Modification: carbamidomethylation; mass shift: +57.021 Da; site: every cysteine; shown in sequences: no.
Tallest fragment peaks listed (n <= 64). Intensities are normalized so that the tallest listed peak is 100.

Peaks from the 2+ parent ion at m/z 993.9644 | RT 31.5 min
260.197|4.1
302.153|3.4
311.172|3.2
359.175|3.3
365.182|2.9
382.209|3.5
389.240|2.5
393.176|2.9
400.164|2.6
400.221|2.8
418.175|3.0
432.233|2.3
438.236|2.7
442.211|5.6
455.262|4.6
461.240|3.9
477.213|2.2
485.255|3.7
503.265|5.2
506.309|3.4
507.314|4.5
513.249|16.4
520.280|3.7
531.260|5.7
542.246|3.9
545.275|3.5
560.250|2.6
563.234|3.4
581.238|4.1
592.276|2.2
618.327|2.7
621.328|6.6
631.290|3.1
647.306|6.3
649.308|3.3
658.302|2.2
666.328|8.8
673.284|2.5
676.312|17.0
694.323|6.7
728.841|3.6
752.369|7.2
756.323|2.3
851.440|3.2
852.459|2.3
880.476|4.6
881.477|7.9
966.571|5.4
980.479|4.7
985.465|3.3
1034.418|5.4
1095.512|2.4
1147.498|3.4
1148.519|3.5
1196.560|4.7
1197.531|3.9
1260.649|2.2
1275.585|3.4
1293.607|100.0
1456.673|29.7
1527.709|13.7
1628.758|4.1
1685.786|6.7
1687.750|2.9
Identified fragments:
260.197,y2
389.240,y3
520.280,y4
621.328,y5
752.369,y6
851.440,y7
980.479,y8
1095.512,y9
1196.560,y10
1293.607,y11
647.306,y11++
1456.673,y12
728.841,y12++
1527.709,y13
1628.758,y14
1685.786,y15
302.153,b3
359.175,b4
531.260,b6
694.323,b7
1275.585,y11-H2O
442.211,b5-H2O
513.249,b6-H2O
676.312,b7-H2O
503.265,a6
666.328,a7
393.176,int GTAY
542.246,int PTDEV
673.284,int PTDEVM
Interpretation: MGIGTAYPTDEVMTMEIK
Match probability: 99%
Modifications: none; Elemental formula: C85H139N19O29S3; Mass error: -0.3 ppm; Matched intensity: 71%; Bond coverage: 14 of 17; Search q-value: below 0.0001; Protein: Cell shape-determining protein MreB (mreB, A0A7Y4M679); Organism: Myxococcus xanthus; Neutral mass: 1985.914 Da; Order not shown by the fragments: M1-I3, I17-K18

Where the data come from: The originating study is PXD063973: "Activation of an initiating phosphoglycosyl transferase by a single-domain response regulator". Sample origin: Myxococcus xanthus DK 1622. Sample details: strain: DK1622 background; material: cells. Proteins were subjected to digestion with trypsin. The mass spectrometer used was Orbitrap Exploris 480, with HCD as the fragmentation method.